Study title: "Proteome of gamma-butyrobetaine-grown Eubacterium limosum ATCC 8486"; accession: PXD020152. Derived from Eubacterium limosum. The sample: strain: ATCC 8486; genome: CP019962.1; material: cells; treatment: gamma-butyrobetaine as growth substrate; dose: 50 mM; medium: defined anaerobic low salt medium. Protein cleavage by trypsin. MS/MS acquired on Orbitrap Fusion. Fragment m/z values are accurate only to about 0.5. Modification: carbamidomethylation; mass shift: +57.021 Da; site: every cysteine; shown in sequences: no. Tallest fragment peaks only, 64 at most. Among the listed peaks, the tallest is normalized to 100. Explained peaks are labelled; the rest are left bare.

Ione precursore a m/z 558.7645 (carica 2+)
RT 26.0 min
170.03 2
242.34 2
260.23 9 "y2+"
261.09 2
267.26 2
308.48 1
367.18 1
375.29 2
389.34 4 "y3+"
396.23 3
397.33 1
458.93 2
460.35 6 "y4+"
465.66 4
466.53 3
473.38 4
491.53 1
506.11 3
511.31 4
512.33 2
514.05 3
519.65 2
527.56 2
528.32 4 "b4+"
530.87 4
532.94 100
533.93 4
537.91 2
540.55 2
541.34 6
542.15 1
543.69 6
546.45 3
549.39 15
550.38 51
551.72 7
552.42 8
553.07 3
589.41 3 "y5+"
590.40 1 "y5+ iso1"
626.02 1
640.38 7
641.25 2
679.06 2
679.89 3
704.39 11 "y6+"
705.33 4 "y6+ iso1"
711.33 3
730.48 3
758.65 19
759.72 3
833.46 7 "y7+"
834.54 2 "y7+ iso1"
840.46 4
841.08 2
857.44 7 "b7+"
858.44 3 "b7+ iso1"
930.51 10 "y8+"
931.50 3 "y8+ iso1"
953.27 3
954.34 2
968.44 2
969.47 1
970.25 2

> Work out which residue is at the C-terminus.
Lysine, written K.

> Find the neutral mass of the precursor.
The calculation (m/z − 1.00728) × 2 returns 1115.514 Da.

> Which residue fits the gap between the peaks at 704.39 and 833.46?
The two peaks differ by 129.07; this matches glutamate (E), residue mass 129.04.

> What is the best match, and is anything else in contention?
1. WPEDEAELK (99%)

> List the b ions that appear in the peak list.
b4 and b7.

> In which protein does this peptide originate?
GMP synthase (glutamine-hydrolyzing) (B2M23_05110, A0AAC9QSR4), residues 96 to 104; it is shared, with other genes numbering 1.

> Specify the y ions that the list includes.
y2, y3, y4, y5, y6, y7 and y8.

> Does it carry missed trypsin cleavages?
None were missed.